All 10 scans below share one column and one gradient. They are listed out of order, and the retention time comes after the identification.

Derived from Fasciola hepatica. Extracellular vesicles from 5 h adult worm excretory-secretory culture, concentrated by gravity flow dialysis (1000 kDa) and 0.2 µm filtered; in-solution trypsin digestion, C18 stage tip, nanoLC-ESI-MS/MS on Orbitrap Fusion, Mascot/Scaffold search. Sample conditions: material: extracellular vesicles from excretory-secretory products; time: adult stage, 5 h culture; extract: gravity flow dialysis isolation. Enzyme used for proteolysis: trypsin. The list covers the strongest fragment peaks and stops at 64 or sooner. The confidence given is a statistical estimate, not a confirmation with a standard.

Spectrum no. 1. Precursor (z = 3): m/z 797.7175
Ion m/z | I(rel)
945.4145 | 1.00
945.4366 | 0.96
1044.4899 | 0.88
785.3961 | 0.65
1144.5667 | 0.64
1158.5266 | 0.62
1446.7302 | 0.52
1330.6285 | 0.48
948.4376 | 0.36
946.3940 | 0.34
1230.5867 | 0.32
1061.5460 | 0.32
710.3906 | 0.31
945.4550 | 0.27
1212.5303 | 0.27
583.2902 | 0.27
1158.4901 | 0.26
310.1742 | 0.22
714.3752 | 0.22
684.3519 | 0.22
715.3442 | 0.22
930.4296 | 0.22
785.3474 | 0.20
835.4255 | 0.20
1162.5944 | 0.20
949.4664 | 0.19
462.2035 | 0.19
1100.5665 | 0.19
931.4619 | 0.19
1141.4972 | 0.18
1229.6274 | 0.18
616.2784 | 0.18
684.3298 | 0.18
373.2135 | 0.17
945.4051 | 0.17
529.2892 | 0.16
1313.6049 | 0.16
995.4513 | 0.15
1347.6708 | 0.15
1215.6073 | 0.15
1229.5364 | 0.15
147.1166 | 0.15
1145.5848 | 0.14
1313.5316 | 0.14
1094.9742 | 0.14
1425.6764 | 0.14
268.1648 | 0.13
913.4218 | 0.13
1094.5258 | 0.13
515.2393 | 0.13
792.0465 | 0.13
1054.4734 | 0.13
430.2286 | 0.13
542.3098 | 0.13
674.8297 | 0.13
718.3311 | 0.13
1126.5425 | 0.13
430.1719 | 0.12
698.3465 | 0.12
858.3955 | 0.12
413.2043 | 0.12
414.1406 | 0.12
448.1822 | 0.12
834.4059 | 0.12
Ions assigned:
mz,ion
310.1742,y2+ +YK
583.2902,y4+ +C[Carbamidomethyl]I
684.3298,y5+ +T
785.3961,y6+ +T
945.4145,y7+ +C[Carbamidomethyl]
1044.4899,y8+ +V
1158.5266,y9+ +N
1330.6285,y11+ +TA
373.2135,b4+
834.4059,b8+
948.4376,b9+ +N
1061.5460,b10+ +L
1162.5944,b11+ +T
1347.6708,b13+ +AN
1446.7302,b14+ +V
1141.4972,y9-NH3+
1212.5303,y10-NH3+
1313.6049,y11-NH3+
1425.6764,y12-H2O+
1094.5258,y19-NH3++
268.1648,b3-H2O+
616.2784,b6-H2O+
715.3442,b7-H2O+
930.4296,b9-H2O+
1144.5667,b11-H2O+
1215.6073,b12-H2O+
792.0465,precursor-NH3+++
430.2286,internal-TNLT
462.2035,internal-C[Carbamidomethyl]TVT
Peptide: VSVSC[Carbamidomethyl]TVTNLTANVC[Carbamidomethyl]TTC[Carbamidomethyl]IYK
Reliability: firm, 99%
tR = 104.5 min

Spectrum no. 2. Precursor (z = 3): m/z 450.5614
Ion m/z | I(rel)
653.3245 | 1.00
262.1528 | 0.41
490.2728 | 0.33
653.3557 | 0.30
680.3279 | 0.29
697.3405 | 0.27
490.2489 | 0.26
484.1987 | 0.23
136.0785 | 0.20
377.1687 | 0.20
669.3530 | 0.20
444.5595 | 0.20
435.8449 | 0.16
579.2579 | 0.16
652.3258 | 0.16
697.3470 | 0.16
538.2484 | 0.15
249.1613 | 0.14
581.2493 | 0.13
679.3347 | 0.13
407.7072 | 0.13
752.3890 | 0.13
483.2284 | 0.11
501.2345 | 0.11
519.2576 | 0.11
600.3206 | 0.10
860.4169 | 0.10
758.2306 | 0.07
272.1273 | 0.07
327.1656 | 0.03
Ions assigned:
mz,ion
262.1528,y2+ +SR
653.3245,y5+ +YID
327.1656,y5++
752.3890,y6+ +V
501.2345,b4+
697.3470,b6+ +PV
860.4169,b7+ +Y
483.2284,b4-H2O+
484.1987,b4-NH3+
581.2493,b5-NH3+
679.3347,b6-H2O+
680.3279,b6-NH3+
669.3530,a6+
444.5595,precursor-H2O+++
136.0785,immonium Y
Peptide: QEKDPVYIDSR
Reliability: firm, 99%
tR = 36.0 min

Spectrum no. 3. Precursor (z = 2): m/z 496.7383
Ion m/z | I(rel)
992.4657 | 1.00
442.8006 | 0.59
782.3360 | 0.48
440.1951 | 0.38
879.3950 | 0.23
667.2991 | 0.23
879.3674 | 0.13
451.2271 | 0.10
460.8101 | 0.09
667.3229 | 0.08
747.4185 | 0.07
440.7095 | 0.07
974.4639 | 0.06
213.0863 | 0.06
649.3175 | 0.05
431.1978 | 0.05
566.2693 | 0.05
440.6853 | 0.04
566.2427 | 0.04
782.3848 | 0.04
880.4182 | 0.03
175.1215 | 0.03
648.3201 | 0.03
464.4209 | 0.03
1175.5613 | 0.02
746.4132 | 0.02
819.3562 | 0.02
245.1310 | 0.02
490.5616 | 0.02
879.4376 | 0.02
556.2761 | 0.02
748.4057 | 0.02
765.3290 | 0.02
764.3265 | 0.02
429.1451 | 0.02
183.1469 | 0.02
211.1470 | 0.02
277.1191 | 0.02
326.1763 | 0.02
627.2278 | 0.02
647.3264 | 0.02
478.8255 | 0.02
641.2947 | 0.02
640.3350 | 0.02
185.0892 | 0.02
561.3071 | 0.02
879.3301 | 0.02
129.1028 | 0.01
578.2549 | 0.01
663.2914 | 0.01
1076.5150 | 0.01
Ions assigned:
mz,ion
175.1215,y1+ +R
451.2271,y3+ +FE
566.2693,y4+ +D
667.2991,y5+ +T
782.3360,y6+ +D
879.3950,y7+ +P
440.1951,y7++
211.1470,b2+ +LP
326.1763,b3+ +D
764.3265,y6-H2O+
431.1978,y7-H2O++
183.1469,a2+
Peptide: LPDTDFER
Reliability: firm, 99%
tR = 47.8 min

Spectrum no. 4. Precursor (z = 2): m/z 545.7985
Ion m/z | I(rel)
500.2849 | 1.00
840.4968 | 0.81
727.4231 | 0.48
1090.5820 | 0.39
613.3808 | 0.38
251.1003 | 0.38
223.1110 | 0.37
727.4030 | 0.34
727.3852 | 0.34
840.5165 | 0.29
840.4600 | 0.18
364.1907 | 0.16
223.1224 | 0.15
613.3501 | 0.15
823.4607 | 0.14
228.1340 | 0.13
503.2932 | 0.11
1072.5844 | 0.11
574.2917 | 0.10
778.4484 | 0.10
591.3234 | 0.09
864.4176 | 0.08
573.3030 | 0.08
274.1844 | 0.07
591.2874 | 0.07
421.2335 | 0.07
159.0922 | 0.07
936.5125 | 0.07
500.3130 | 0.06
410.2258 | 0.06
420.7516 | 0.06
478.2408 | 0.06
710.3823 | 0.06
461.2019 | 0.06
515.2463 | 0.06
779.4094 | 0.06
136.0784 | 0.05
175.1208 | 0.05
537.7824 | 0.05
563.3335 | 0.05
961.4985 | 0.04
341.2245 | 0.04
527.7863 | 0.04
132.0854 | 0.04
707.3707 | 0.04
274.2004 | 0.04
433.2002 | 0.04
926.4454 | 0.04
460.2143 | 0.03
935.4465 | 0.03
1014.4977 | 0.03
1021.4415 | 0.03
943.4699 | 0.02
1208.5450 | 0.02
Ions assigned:
mz,ion
175.1208,y1+ +R
274.1844,y2+ +V
500.2849,y4+ +PE
727.4030,y6+ +NL
840.4968,y7+ +L
420.7516,y7++
251.1003,b2+ +SY
364.1907,b3+ +L
591.3234,b5+ +NL
710.3823,y6-NH3+
823.4607,y7-NH3+
460.2143,b4-H2O+
461.2019,b4-NH3+
573.3030,b5-H2O+
574.2917,b5-NH3+
223.1110,a2+
228.1340,internal-LN
136.0784,immonium Y
Peptide: SYLNLPEVR
Reliability: firm, 98%
tR = 83.0 min

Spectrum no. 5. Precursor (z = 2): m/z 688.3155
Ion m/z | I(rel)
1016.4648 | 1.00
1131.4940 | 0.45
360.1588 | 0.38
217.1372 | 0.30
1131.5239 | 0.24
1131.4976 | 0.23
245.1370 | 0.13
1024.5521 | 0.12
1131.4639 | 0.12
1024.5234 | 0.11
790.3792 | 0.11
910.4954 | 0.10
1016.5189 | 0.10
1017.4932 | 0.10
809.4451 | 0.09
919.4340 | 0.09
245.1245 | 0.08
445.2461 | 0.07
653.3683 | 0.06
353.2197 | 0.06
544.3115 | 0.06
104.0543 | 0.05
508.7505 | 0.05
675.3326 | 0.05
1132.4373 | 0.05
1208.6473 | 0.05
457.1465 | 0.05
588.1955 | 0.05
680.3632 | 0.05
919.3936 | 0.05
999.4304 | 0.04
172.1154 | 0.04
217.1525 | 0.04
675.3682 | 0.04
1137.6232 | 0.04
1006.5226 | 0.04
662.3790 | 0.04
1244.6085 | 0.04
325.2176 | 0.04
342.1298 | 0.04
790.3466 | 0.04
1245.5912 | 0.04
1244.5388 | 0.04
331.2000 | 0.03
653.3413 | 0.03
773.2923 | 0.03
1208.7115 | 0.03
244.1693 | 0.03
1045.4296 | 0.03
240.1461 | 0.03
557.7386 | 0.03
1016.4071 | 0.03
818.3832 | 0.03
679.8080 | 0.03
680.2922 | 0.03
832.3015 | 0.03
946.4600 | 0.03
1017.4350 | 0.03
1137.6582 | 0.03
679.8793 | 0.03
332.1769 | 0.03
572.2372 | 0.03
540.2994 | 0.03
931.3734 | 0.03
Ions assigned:
mz,ion
244.1693,y2+ +PK
331.2000,y3+ +S
445.2461,y4+ +N
544.3115,y5+ +V
790.3792,y7+ +DM
919.4340,y8+ +E
1016.4648,y9+ +P
1131.4976,y10+ +D
360.1588,b3+ +MLD
931.3734,b8+
1045.4296,b9+ +N
999.4304,y9-NH3+
557.7386,y10-NH3++
217.1372,a2+
1017.4350,a9+
679.8080,precursor-NH3++
342.1298,internal-DPE
572.2372,internal-PEDMV
104.0543,immonium M
Peptide: MLDPEDMVNSPK
Reliability: firm, 99%
tR = 74.3 min

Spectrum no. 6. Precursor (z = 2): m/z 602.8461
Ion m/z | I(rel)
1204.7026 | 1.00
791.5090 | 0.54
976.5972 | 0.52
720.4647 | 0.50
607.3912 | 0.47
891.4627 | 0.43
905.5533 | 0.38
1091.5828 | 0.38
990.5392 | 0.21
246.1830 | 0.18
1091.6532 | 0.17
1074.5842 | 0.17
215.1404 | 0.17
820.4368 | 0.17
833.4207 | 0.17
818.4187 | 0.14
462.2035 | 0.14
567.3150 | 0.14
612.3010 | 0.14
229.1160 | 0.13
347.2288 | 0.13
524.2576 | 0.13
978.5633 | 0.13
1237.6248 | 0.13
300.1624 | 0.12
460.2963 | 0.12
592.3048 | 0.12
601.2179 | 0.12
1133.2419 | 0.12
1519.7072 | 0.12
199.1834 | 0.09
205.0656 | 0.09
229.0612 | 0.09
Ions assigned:
mz,ion
246.1830,y2+ +VK
347.2288,y3+ +T
607.3912,y5+ +FL
720.4647,y6+ +I
791.5090,y7+ +A
905.5533,y8+ +N
976.5972,y9+ +A
229.1160,b2+ +ID
300.1624,b3+ +A
1074.5842,y10-NH3+
1204.7026,precursor+
Peptide: IDANAIFLTVK
Reliability: good, 90%
tR = 107.3 min

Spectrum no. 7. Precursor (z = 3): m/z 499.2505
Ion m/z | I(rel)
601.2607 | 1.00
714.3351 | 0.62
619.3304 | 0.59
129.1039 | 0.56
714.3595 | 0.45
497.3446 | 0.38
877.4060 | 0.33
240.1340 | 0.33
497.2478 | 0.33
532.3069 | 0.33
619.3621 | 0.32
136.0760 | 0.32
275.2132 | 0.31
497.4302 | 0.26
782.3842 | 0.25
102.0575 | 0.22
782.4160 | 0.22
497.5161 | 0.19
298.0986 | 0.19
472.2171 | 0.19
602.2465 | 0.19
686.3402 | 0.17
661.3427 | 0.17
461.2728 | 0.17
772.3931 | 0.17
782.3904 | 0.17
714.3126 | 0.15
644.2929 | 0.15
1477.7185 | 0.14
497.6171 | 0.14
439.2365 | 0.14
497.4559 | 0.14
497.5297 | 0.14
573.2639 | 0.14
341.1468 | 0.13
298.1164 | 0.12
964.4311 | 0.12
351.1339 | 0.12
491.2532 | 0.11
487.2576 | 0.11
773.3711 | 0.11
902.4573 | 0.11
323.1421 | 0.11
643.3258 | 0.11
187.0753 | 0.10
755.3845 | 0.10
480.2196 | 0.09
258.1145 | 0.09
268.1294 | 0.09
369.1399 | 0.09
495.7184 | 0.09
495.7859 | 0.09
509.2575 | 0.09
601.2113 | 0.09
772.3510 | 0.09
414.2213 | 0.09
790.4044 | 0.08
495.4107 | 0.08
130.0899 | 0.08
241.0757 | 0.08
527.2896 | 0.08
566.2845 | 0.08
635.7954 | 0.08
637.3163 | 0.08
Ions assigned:
mz,ion
275.2132,y2+ +KK
461.2728,y4+ +GE
532.3069,y5+ +A
619.3304,y6+ +S
782.4160,y7+ +Y
472.2171,b4+
601.2607,b5+ +E
714.3351,b6+ +L
877.4060,b7+ +Y
964.4311,b8+ +S
129.1039,y1-H2O+
439.2365,y8-H2O++
573.2639,a5+
136.0760,immonium Y
Peptide: RDAEELYSAGEKK
Reliability: firm, 99%
tR = 30.3 min

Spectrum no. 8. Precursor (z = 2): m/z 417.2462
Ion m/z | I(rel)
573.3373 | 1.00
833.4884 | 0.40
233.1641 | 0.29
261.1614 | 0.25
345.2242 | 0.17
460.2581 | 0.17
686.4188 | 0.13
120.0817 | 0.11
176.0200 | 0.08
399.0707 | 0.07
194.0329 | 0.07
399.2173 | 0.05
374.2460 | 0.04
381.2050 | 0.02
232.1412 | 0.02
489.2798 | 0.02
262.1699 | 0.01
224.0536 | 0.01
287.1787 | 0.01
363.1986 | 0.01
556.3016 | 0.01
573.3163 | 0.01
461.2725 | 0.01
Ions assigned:
mz,ion
232.1412,y2+ +GR
345.2242,y3+ +I
460.2581,y4+ +D
573.3373,y5+ +L
686.4188,y6+ +L
261.1614,b2+ +FL
374.2460,b3+ +L
489.2798,b4+ +D
556.3016,y5-NH3+
233.1641,a2+
833.4884,precursor+
120.0817,immonium F
Peptide: FLLDIGR
Reliability: firm, 99%
tR = 95.7 min

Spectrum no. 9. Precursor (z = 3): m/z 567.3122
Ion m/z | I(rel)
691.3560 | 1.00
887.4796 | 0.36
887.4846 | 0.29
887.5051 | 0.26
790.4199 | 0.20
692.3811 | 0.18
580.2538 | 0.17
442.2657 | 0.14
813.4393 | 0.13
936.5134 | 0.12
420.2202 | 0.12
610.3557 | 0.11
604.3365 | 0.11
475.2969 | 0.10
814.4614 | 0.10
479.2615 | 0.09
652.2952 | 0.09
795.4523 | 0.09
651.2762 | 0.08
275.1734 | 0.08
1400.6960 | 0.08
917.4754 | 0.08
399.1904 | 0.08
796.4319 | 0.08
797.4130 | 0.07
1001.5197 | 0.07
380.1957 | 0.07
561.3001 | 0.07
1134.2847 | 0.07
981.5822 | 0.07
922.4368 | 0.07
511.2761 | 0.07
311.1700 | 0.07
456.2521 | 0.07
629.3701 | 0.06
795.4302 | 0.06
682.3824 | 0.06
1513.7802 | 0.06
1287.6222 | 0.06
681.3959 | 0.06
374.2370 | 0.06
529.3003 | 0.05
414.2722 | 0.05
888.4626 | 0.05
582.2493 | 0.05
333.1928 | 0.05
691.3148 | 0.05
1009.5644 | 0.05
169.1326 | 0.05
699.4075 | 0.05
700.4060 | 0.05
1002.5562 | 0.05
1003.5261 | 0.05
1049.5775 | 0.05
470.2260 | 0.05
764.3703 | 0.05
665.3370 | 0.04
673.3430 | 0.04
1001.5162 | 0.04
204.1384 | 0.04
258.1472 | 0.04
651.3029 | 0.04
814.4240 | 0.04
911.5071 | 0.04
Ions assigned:
mz,ion
275.1734,y3+ +AGK
374.2370,y4+ +V
475.2969,y5+ +T
604.3365,y6+ +E
691.3560,y7+ +S
790.4199,y8+ +V
887.4846,y9+ +P
1001.5197,y10+ +N
258.1472,b3+ +VGT
442.2657,b5+ +AI
529.3003,b6+ +S
699.4075,b8+ +VA
813.4393,b9+ +N
1009.5644,b11+ +PV
673.3430,y7-H2O+
311.1700,b4-H2O+
610.3557,b7-H2O+
681.3959,b8-H2O+
795.4302,b9-H2O+
796.4319,b9-NH3+
414.2722,a5+
561.3001,precursor-H2O+++
Peptide: VGTAISVANPVSETVAGK
Reliability: firm, 99%
tR = 75.3 min

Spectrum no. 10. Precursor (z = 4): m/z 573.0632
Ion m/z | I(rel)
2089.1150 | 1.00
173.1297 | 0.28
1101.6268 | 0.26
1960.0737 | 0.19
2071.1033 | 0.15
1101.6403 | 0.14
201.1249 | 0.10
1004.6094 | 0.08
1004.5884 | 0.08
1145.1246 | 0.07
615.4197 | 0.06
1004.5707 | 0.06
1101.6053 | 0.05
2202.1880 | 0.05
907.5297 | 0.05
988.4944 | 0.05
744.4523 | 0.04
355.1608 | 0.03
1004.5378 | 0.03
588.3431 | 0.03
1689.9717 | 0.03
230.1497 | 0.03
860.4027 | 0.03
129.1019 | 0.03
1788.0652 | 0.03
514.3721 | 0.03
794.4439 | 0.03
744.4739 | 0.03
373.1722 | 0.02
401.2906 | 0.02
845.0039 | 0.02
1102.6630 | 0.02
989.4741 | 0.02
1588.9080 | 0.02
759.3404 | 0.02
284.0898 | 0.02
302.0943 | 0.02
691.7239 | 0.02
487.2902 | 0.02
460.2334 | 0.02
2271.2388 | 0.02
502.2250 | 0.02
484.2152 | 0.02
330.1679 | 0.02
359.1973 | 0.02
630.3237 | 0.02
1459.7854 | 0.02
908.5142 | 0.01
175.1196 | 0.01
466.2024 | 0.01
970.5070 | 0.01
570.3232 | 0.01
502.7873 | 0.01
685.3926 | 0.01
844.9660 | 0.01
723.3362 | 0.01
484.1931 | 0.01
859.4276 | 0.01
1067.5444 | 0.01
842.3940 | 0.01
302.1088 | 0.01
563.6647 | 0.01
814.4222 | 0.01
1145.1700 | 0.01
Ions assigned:
mz,ion
175.1196,y1+ +R
401.2906,y3+ +LL
514.3721,y4+ +L
615.4197,y5+ +T
744.4523,y6+ +E
907.5297,y7+ +Y
1004.5707,y8+ +P
502.7873,y8++
1101.6268,y9+ +P
794.4439,y13++
844.9660,y14++ +T
563.6647,y14+++
1960.0737,y17+ +GDV
2089.1150,y18+ +E
2202.1880,y19+ +L
1101.6053,y19++
201.1249,b2+ +SL
330.1679,b3+ +E
630.3237,b17+++
2071.1033,y18-H2O+
173.1297,a2+
1145.1246,precursor++
230.1497,internal-TK
373.1722,internal-GDVT
487.2902,internal-KETK
Peptide: SLEGDVTKETKPPYETLLLR
Reliability: firm, 99%
tR = 95.1 min